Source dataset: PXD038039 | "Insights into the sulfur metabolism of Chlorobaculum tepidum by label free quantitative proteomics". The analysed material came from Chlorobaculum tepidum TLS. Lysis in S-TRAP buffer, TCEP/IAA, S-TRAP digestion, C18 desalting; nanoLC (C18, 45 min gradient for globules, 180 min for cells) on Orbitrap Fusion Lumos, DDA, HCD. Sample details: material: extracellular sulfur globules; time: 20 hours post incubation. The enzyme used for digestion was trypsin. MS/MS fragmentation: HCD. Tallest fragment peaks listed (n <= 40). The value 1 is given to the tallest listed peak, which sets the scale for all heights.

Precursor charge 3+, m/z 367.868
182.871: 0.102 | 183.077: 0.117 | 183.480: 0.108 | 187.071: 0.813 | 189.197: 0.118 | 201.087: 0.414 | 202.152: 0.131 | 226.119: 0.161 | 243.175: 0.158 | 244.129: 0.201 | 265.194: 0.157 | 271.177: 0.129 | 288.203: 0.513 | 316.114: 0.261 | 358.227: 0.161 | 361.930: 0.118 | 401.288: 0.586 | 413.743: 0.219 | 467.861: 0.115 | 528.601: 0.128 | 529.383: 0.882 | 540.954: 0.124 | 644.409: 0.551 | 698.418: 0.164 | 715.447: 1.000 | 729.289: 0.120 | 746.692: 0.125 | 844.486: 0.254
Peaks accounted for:
288.203	y2
401.288	y3
529.383	y4
265.194	y4++
644.409	y5
715.447	y6
358.227	y6++
844.486	y7
187.071	b2
271.177	y2-NH3
698.418	y6-NH3
413.743	y7-H2O++
183.077	int(AE-H2O)
201.087	int(AE)
244.129	int(DK)
316.114	int(DAE)
Best match: ADAEADKIIR (confident, 99%)
Mods: none; Molecular formula: C46H80N14O17; Explained intensity: 81%; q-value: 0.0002; Source protein: ATP synthase subunit b (atpF, Q8KGE9); Location: 82-91; Protein's organism: Chlorobaculum tepidum; Precursor neutral mass: 1100.582 Da; Residues whose order the peaks leave open: A1-D2, I9-R10